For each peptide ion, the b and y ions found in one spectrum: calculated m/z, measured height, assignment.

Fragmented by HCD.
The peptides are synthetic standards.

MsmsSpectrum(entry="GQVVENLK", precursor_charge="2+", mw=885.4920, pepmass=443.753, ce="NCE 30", Mz=np.array([147.113,186.087,260.197,285.156,301.679,351.213,374.240,503.282,602.351,701.419]), rel=np.array([24.8,100.0,7.8,14.5,6.1,2.6,17.5,39.9,87.1,91.2]), label=["y1","b2","y2","b3","y5 2+","y6 2+","y3","y4","y5","y6"])

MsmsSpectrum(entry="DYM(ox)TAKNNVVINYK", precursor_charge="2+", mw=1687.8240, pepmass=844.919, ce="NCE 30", Mz=np.array([147.113,279.098,310.176,424.219,426.133,477.703,527.181,527.237,537.303,546.314,576.771,581.833,598.218,632.356,633.313,636.372,705.874,726.313,735.440,771.867,787.406,840.356,849.483,954.399,963.526,1053.467,1091.621,1152.535,1162.658,1263.706,1265.620,1379.662]), rel=np.array([35.6,20.8,80.6,100.0,28.8,12.2,6.6,19.1,68.5,5.9,15.6,6.1,10.0,11.2,5.0,33.6,29.5,2.8,9.7,9.9,28.9,4.9,14.3,11.4,38.8,25.2,32.5,20.9,21.1,18.9,10.5,5.5]), label=["y1","b2","y2","y3","b3","b8 2+","b4","b9 2+","y4","y9 2+","b10 2+","y10 2+","b5","y11 2+","b11 2+","y5","y12 2+","b6","y6","b13 2+","y13 2+","b7","y7","b8","y8","b9","y9","b10","y10","y11","b11","b12"])

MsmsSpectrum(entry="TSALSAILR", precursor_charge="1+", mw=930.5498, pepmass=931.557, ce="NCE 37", Mz=np.array([175.119,189.087,260.124,288.203,373.208,401.287,460.240,472.324,531.277,559.356,644.361,672.440,743.477,757.445,830.509]), rel=np.array([100.0,8.8,48.8,17.4,20.9,10.2,14.4,13.3,34.2,8.9,9.3,4.5,7.2,1.3,10.3]), label=["y1","b2","b3","y2","b4","y3","b5","y4","b6","y5","b7","y6","y7","b8","y8"])

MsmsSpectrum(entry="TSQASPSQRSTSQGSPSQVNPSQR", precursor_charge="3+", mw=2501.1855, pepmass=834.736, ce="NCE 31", Mz=np.array([189.087,317.146,388.183,487.262,506.762,601.305,700.374,828.432,1012.517,1014.496,1058.012,1093.531,1156.571,1157.560,1490.683]), rel=np.array([9.5,6.6,14.7,26.5,27.8,18.3,13.7,8.8,43.8,100.0,48.2,54.3,9.6,7.9,8.4]), label=["b2","b3","b4","y4","y9 2+","y5","y6","y7","y9","y19 2+","y20 2+","y21 2+","y11","y22 2+","b15"])

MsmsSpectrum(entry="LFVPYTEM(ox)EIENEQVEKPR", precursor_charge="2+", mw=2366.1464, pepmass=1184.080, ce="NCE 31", Mz=np.array([175.119,261.160,272.172,360.228,400.267,457.281,529.309,628.378,756.436,759.367,823.888,874.412,885.479,955.944,997.470,999.522,1004.470,1054.004,1126.513,1128.564,1241.648,1370.691,1517.726,1646.769,1747.817,1910.880]), rel=np.array([8.3,100.0,53.8,8.2,36.6,2.8,25.3,15.4,19.3,4.0,3.1,16.1,15.2,3.5,2.1,34.7,95.6,14.4,1.8,48.5,27.4,20.3,8.8,8.2,8.9,2.5]), label=["y1","b2","y2","b3","y3","b4","y4","y5","y6","y12 2+","y13 2+","y14 2+","y7","y15 2+","b8","y8","y16 2+","y17 2+","b9","y9","y10","y11","y12","y13","y14","y15"])

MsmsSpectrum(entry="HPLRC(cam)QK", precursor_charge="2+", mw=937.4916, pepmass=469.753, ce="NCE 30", Mz=np.array([147.113,235.119,396.700,401.224,591.303,704.387,801.440]), rel=np.array([16.4,17.7,18.9,77.3,3.2,15.4,100.0]), label=["y1","b2","b6 2+","y6 2+","y4","y5","y6"])

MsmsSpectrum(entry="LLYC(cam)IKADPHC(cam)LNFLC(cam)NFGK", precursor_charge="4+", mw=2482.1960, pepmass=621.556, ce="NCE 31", Mz=np.array([147.113,176.105,204.134,227.175,233.126,351.203,390.239,465.246,533.599,550.269,606.316,625.276,686.331,705.326,738.360,742.873,753.017,753.853,790.711,799.895,873.429,885.429,910.932,967.474,977.512,999.472,1112.556,1272.586]), rel=np.array([21.6,1.7,16.3,38.3,13.6,15.9,3.1,16.5,2.4,12.0,3.4,63.6,7.3,18.8,23.6,2.6,8.1,100.0,5.9,20.9,12.8,12.6,4.5,6.4,23.3,15.1,9.4,13.2]), label=["y1","y3 2+","y2","b2","y4 2+","y3","b3","y4","b13 3+","b4","b10 2+","y5","b11 2+","y11 2+","y6","b12 2+","y18 3+","y12 2+","y19 3+","b13 2+","b14 2+","y7","y15 2+","y16 2+","b8","y8","y9","y10"])

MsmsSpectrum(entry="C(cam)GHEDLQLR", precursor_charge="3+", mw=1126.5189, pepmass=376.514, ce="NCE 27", Mz=np.array([175.119,288.203,300.098,355.118,416.262,484.161,484.251,529.346,599.188,644.373,712.272,773.415]), rel=np.array([58.3,100.0,52.9,21.6,83.1,9.4,10.7,24.7,69.9,21.7,21.4,13.0]), label=["y1","y2","b5 2+","b3","y3","b4","y8 2+","y4","b5","y5","b6","y6"])

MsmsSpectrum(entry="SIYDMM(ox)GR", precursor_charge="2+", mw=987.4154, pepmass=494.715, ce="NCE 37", Mz=np.array([175.119,201.123,232.140,379.176,510.216,625.243,788.307]), rel=np.array([51.4,69.6,33.3,20.7,74.0,92.0,100.0]), label=["y1","b2","y2","y3","y4","y5","y6"])

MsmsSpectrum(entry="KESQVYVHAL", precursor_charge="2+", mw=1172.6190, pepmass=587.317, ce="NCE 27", Mz=np.array([132.102,203.139,258.145,340.198,345.177,368.187,417.721,439.266,473.235,486.251,521.769,572.304,602.330,701.398,735.367,829.457,834.436,916.489,971.495,1045.531]), rel=np.array([1.5,8.4,4.9,31.5,1.7,0.8,0.7,7.4,1.6,100.0,74.2,9.0,14.3,6.1,8.5,2.5,47.9,25.0,9.5,19.1]), label=["y1","y2","b2","y3","b3","b6 2+","b7 2+","y4","b4","b8 2+","b9 2+","b5","y5","y6","b6","y7","b7","y8","b8","y9"])

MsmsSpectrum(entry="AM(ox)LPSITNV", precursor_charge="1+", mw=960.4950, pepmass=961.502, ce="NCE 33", Mz=np.array([219.080,232.129,332.164,333.177,446.261,516.249,533.293,629.333,630.346,730.380,743.430,844.423]), rel=np.array([100.0,9.0,55.3,16.0,5.0,19.6,2.0,9.3,72.6,4.2,17.9,0.9]), label=["b2","y2","b3","y3","y4","b5","y5","b6","y6","b7","y7","b8"])

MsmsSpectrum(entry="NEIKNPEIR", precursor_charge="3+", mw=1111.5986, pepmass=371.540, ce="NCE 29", Mz=np.array([175.119,244.093,257.653,288.203,314.674,357.177,378.722,417.246,435.264,485.272,514.298,599.315,628.341,756.436]), rel=np.array([27.3,14.7,96.7,100.0,1.0,5.0,31.9,45.0,4.6,1.1,96.5,4.4,67.0,11.4]), label=["y1","b2","y4 2+","y2","y5 2+","b3","y6 2+","y3","y7 2+","b4","y4","b5","y5","y6"])

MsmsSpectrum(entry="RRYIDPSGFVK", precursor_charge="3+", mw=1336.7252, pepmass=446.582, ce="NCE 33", Mz=np.array([147.113,157.108,238.640,246.181,295.182,313.210,317.682,352.696,393.250,401.222,444.738,450.271,473.249,476.273,537.303,546.783,589.357,596.317,634.356,704.384,749.383,945.490,1092.558]), rel=np.array([14.0,1.3,1.9,4.2,1.7,0.7,0.9,100.0,0.7,0.8,2.4,1.5,31.7,0.5,2.0,27.5,1.1,3.8,11.5,9.2,0.3,3.5,1.6]), label=["y1","b2 2+","b3 2+","y2","b4 2+","b2","y6 2+","b5 2+","y3","b6 2+","b7 2+","y4","b8 2+","b3","y5","b9 2+","b4","b10 2+","y6","b5","y7","b8","b9"])

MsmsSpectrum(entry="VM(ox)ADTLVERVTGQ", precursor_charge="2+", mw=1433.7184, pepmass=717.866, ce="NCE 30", Mz=np.array([147.076,204.098,247.111,305.146,318.148,433.175,534.223,560.315,644.832,647.307,668.332,689.358,746.375,788.426,901.510,1002.558,1117.585,1130.587,1188.622,1288.657]), rel=np.array([100.0,17.8,62.3,11.6,14.0,16.7,5.8,14.7,5.6,11.6,9.5,37.4,5.5,49.7,30.4,31.3,30.2,7.9,87.5,9.5]), label=["y1","y2","b2","y3","b3","b4","b5","y5","b12 2+","b6","y12 2+","y6","b7","y7","y8","y9","y10","b10","y11","b12"])